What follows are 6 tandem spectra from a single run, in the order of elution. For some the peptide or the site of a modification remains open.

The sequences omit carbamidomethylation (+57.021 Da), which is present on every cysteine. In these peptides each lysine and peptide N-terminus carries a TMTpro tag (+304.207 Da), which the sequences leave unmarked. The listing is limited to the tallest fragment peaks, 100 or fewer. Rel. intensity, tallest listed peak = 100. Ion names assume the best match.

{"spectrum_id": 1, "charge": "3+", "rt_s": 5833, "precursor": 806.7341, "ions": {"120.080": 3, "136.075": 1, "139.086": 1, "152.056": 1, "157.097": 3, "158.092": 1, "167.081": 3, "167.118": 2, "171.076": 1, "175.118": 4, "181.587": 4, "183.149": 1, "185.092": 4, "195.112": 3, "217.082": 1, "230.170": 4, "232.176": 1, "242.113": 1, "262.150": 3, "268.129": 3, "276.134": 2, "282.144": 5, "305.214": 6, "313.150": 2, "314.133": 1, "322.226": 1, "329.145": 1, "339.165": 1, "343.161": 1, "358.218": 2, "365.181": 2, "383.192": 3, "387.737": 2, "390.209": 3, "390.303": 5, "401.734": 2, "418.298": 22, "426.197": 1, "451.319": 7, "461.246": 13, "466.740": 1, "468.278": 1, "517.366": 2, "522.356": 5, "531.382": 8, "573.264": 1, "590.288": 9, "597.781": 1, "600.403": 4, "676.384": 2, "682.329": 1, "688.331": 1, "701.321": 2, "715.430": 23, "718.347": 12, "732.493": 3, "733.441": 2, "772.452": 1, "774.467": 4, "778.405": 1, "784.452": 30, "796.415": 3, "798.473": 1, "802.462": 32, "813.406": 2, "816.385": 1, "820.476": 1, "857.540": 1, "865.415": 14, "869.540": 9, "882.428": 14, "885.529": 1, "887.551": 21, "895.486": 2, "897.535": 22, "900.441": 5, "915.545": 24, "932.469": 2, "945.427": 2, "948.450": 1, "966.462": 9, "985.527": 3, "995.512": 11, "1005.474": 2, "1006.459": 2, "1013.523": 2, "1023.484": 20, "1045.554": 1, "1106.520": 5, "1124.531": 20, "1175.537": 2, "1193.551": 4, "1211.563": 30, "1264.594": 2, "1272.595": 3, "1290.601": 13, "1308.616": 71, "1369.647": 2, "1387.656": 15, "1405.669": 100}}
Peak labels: y1 +R = 175.12, y2 +S = 262.15, y3 +Q = 390.21, y4 +A = 461.25, y5 +E = 590.29, y6 +Q = 718.35, y7 +F = 865.42, y8 +T = 966.46, y9 +G = 1023.48, y10 +T = 1124.53, y11 +S = 1211.56, y12 +P = 1308.62, y13 +P = 1405.67, b1 +L = 418.30, b2 +L = 531.38, b4 +S(+79.97)D = 813.41, b5 +S = 900.44, b6 +L = 1013.52, y1-NH3 = 158.09, y5-NH3 = 573.26, y6-NH3 = 701.32, y8-H2O = 948.45, y9-H2O = 1005.47, y9-NH3 = 1006.46, y10-H2O = 1106.52, y11-H2O = 1193.55, y12-H2O = 1290.60, y13-H2O = 1387.66, b3-H3PO4 = 600.40, b4-H3PO4 = 715.43, b5-H3PO4 = 802.46, b5-H2O = 882.43, b6-H3PO4 = 915.55, b6-H2O = 995.51, a1 = 390.30, a6 = 985.53, internal-PS-CO = 157.10, internal-PS-H2O = 167.08, internal-PP-CO = 167.12, internal-PS = 185.09, internal-PP = 195.11, internal-FQ = 276.13, internal-PPS = 282.14, internal-QEA = 329.15, internal-PSTG = 343.16, internal-PPST = 383.19, immonium F = 120.08, tag ion = 305.21
Peptide call: LLS(+79.97)DSLPPSTGTFQEAQSR - confident
Intensity explained: 76%
Protein match: Talin-1 (Tln1, P26039)
Position in protein: 1223-1241

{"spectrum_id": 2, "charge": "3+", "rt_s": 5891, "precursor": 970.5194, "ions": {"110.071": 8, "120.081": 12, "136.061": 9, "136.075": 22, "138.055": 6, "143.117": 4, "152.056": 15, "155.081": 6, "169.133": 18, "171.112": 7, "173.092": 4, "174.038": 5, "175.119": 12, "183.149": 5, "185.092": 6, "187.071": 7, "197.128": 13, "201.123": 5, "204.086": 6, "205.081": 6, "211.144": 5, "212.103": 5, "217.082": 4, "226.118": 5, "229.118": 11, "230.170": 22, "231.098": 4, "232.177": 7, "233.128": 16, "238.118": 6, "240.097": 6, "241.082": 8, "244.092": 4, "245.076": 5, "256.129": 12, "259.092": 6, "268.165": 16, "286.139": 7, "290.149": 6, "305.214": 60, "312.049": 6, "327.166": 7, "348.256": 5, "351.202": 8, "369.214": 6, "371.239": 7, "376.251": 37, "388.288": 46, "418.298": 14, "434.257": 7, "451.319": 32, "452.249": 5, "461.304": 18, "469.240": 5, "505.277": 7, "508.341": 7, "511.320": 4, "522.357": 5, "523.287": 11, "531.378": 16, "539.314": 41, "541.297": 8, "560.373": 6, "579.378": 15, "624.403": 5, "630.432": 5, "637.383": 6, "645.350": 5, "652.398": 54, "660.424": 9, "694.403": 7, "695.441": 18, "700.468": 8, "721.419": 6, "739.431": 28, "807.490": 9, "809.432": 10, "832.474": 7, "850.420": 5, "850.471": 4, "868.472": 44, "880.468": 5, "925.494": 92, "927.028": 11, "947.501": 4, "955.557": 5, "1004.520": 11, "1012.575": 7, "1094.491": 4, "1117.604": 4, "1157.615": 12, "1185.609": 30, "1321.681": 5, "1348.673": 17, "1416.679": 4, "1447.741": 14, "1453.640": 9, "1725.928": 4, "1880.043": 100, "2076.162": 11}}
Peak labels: y2 +AD = 205.08, b1 +A = 376.25, b2 +Y = 539.31, b3 +L = 652.40, b4 +S = 739.43, b5 +E = 868.47, b6 +G = 925.49, b8 +PY = 1185.61, b9 +Y = 1348.67, b10 +V = 1447.74, b11 +K = 1880.04, b13 +PV = 2076.16, y2-H2O = 187.07, y3-H2O = 244.09, b4-H2O = 721.42, a1 = 348.26, a2 = 511.32, a3 = 624.40, a8 = 1157.62, internal-VA-CO = 143.12, internal-GP = 155.08, internal-PV-CO = 169.13, internal-VA = 171.11, internal-AT = 173.09, internal-PV = 197.13, internal-LS = 201.12, internal-SE = 217.08, internal-VE = 229.12, internal-PVA = 268.17, internal-VEG = 286.14, internal-PVAT = 369.21, internal-PVATTA = 541.30, internal-YVK = 695.44, internal-KPVA = 700.47, internal-PYYVK = 955.56, immonium Y = 136.08, tag ion = 305.21
Peptide call: AYLSEGPYYVKPVATTAVEGAD - confident
Intensity explained: 57%
Protein match: 26S proteasome non-ATPase regulatory subunit 5 (Psmd5, Q8BJY1)
Position in protein: 483-504

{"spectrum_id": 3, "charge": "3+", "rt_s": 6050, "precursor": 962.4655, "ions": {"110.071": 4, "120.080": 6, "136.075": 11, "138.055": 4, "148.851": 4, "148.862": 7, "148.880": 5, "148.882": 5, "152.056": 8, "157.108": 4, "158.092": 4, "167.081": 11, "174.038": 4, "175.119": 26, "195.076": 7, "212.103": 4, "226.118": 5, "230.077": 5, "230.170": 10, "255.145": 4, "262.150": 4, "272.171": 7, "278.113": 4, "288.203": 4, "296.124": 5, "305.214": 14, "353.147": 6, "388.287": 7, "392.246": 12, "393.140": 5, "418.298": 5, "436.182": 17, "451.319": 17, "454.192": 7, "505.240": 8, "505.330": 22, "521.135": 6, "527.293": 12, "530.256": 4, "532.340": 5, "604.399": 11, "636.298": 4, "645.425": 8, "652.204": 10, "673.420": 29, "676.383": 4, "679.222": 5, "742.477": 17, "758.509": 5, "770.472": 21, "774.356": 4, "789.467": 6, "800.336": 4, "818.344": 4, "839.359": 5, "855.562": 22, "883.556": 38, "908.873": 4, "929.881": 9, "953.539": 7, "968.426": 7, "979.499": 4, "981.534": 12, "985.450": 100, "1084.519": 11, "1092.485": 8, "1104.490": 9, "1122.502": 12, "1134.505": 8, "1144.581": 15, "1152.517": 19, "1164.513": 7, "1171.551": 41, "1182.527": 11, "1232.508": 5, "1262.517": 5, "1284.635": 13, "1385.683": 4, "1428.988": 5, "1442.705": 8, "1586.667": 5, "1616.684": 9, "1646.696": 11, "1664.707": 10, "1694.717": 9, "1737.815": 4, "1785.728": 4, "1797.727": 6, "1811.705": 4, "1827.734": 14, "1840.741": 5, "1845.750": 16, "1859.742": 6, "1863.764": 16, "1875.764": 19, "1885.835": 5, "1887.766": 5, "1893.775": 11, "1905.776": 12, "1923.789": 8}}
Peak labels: y1 +R = 175.12, y2 +P = 272.17, y5 +PAS = 527.29, y7 +SC = 774.36, y9 +PN = 985.45, y10 +V = 1084.52, y11 +S = 1171.55, y12 +I = 1284.64, y13 +T = 1385.68, y14 +G = 1442.71, b1 +S = 392.25, b2 +L = 505.33, b3 +V = 604.40, b6 +S(+79.97)PI = 981.53, y1-H2O = 157.11, y1-NH3 = 158.09, y2-NH3 = 255.15, y9-NH3 = 968.43, y22-NH3²⁺ = 1182.53, b4-H3PO4 = 673.42, b5-H3PO4 = 770.47, b6-H3PO4 = 883.56, a6 = 953.54, internal-PN = 212.10, tag ion = 305.21
Peptide call: SLVS(+79.97)PIPS(+79.97)PTGTISVPNSCPASPR - probable; SLVS(+79.97)PIPSPT(+79.97)GTISVPNSCPASPR - unlikely
Intensity explained: 42%
Protein match: Forkhead box protein K1 (Foxk1, P42128)
Position in protein: 222-245

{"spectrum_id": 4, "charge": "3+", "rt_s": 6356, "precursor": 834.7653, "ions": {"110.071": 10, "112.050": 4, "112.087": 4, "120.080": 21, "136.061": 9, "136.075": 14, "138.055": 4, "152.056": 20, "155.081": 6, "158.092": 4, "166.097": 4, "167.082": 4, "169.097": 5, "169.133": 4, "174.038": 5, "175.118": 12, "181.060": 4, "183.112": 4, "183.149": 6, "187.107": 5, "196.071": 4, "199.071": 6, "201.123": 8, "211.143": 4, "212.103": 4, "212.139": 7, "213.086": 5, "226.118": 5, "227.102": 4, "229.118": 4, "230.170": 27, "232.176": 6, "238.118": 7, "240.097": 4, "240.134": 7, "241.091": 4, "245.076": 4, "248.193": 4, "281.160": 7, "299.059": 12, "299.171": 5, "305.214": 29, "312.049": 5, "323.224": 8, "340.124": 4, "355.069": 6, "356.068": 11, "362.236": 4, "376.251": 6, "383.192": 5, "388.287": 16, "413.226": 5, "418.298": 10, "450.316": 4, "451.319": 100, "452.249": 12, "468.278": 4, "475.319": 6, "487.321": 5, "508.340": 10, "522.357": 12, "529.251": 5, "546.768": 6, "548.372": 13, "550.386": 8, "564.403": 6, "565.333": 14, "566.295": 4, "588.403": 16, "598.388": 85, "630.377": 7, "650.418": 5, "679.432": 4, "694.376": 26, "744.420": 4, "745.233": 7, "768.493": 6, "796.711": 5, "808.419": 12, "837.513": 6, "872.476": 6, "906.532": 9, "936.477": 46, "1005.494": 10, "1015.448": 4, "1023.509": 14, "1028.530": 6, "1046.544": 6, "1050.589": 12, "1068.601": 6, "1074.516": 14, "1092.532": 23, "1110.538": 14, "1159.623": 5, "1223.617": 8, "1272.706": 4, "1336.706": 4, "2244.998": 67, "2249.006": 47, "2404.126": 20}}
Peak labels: y1 +K = 451.32, y2 +F = 598.39, y4 +GI = 768.49, b1 +M(+15.99) = 452.25, b2 +L = 565.33, b3 +E = 694.38, b4 +N = 808.42, b5 +Q = 936.48, b6 +S = 1023.51, b7 +S = 1110.54, b8 +L = 1223.62, b9 +L = 1336.71, y5-H3PO4 = 837.51, y8-H3PO4 = 1068.60, b3-CH4SO = 630.38, b4-CH4SO = 744.42, b5-CH4SO = 872.48, b6-H2O = 1005.49, b7-CH4SO = 1046.54, b7-H2O = 1092.53, b8-CH4SO = 1159.62, b9-CH4SO = 1272.71, immonium F = 120.08, tag ion = 305.21
Peptide call: M(+15.99)LENQSSLLSGSS(+79.97)GIFK - likely; M(+15.99)LENQSSLLSGS(+79.97)SGIFK - unlikely; M(+15.99)LENQSSLLS(+79.97)GSSGIFK - unlikely
Protein match: Monocarboxylate transporter 10 (Slc16a10, Q3U9N9)
Position in protein: 489-505

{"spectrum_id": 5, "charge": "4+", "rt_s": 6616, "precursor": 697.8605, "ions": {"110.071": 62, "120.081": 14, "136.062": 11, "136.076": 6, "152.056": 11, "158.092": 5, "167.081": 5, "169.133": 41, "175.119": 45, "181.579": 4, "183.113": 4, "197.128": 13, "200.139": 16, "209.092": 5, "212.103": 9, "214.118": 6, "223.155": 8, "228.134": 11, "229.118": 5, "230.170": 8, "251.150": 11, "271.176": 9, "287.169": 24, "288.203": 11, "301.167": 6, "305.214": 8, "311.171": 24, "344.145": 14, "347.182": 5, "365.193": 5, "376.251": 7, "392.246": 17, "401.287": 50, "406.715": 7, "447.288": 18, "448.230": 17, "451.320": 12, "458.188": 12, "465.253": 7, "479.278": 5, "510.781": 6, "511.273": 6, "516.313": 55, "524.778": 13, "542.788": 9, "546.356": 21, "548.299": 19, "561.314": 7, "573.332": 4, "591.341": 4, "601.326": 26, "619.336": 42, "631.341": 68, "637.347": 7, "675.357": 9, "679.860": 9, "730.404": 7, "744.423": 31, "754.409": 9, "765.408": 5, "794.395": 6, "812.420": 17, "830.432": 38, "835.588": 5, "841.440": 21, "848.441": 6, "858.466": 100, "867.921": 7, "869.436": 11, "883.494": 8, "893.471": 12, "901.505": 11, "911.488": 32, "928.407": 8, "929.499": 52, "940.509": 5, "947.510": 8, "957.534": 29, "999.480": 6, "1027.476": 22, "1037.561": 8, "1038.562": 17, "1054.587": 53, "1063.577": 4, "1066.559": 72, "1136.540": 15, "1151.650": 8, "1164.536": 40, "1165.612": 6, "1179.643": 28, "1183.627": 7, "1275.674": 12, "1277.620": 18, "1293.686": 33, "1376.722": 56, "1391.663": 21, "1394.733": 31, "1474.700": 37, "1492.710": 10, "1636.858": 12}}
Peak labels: y1 +R = 175.12, y2 +I = 288.20, y3 +L = 401.29, y4 +D = 516.31, y5 +D = 631.34, y6 +I = 744.42, y7 +N = 858.47, y8 +V = 957.53, y9 +P = 1054.59, y10 +E = 1183.63, b1 +S = 392.25, b2 +S = 479.28, b6 = 928.41, b7 +V = 1027.48, b8 +H = 1164.54, b9 +I = 1277.62, b10 +N = 1391.66, b11 +T = 1492.71, b13²⁺ +IE = 867.92, y1-NH3 = 158.09, y2-NH3 = 271.18, y7-NH3 = 841.44, y8-NH3 = 940.51, y9-NH3 = 1037.56, y10-H2O = 1165.61, b3-H3PO4 = 548.30, b4-H3PO4 = 619.34, b6-H3PO4 = 830.43, b7-H3PO4 = 929.50, b8-H3PO4 = 1066.56, b9-H3PO4 = 1179.64, b10-H3PO4 = 1293.69, b11-H3PO4 = 1394.73, b11-H2O = 1474.70, b12-H3PO4²⁺ = 754.41, b12-H2O²⁺ = 794.40, b13-H3PO4 = 1636.86, a7 = 999.48, a8 = 1136.54, internal-PV-CO = 169.13, internal-PV = 197.13, internal-IN-CO = 200.14, internal-PN = 212.10, internal-NV = 214.12, internal-HI-CO = 223.16, internal-IN = 228.13, internal-ID = 229.12, internal-HI = 251.15, internal-PNV = 311.17, internal-IDD = 344.15, internal-HIN = 365.19, internal-PNVH = 448.23, internal-NIDD = 458.19, internal-PNVHI = 561.31, internal-PNVHIN = 675.36, immonium H = 110.07, tag ion = 305.21
Peptide call: SSS(+79.97)APNVHINTIEPVNIDDLIR - probable
Intensity explained: 74%
Protein match: Serine/threonine-protein kinase B-raf (Braf, P28028)
Position in protein: 346-367

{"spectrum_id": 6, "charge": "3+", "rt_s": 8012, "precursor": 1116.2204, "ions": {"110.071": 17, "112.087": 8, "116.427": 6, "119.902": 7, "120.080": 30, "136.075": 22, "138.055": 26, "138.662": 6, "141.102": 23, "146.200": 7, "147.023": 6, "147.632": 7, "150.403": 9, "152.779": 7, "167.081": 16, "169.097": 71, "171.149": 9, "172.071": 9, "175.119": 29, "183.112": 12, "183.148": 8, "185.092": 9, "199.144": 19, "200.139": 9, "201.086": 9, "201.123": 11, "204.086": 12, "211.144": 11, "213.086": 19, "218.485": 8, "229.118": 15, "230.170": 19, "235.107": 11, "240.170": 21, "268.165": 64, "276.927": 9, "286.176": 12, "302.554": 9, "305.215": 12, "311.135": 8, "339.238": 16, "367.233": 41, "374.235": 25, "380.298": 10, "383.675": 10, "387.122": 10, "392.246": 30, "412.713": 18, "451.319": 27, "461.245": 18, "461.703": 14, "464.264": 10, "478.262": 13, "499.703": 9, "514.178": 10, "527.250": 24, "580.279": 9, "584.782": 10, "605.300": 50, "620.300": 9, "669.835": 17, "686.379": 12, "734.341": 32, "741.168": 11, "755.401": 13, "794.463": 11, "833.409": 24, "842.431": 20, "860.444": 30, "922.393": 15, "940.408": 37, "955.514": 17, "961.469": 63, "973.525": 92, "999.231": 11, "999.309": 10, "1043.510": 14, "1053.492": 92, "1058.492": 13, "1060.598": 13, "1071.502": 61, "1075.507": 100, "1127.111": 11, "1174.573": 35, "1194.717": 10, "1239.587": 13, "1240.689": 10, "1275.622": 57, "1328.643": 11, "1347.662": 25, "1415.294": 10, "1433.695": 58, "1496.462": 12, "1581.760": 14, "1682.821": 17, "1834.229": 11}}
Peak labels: y1 +R = 175.12, y5 = 461.25, y7 +GS = 605.30, y8 +E = 734.34, y9 +V = 833.41, y11 +GA = 961.47, y12 +N = 1075.51, y13 +V = 1174.57, y14 +T = 1275.62, y16 +SA = 1433.70, b1 +S = 392.25, b7 = 1071.50, b9 +PA = 1239.59, y12-NH3 = 1058.49, y15-H2O = 1328.64, b4-H3PO4 = 686.38, b6-H3PO4 = 860.44, b6-H2O = 940.41, b7-H3PO4 = 973.53, b7-H2O = 1053.49, b10-H3PO4 = 1240.69, a7 = 1043.51, internal-PA-CO = 141.10, internal-PA = 169.10, internal-VV-CO = 171.15, internal-NG = 172.07, internal-SL-H2O = 183.11, internal-LP-CO = 183.15, internal-VV = 199.14, internal-SL = 201.12, internal-LP = 211.14, internal-VE = 229.12, internal-FS = 235.11, internal-PAV = 268.17, internal-PAVV = 367.23, immonium R-NH3 = 112.09, immonium F = 120.08, tag ion = 305.22
Peptide call: SPS(+79.97)QSSLPAVVVETFSATVNGAVEGSAGTGR - possible; SPSQS(+79.97)SLPAVVVETFSATVNGAVEGSAGTGR - possible; S(+79.97)PSQSSLPAVVVETFSATVNGAVEGSAGTGR - unlikely
Protein match: Bridging integrator 1 (Bin1, A0A3Q4EBK4)
Position in protein: 301-331

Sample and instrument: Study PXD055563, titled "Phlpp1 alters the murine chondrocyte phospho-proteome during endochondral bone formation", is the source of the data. The sample is from Mus musculus. Conditions of this sample: material: chondrocytes; extract: phosphopeptide enriched (Fe-NTA); fraction: 07. The protease here was trypsin. Analysis was carried out on Orbitrap Fusion Lumos.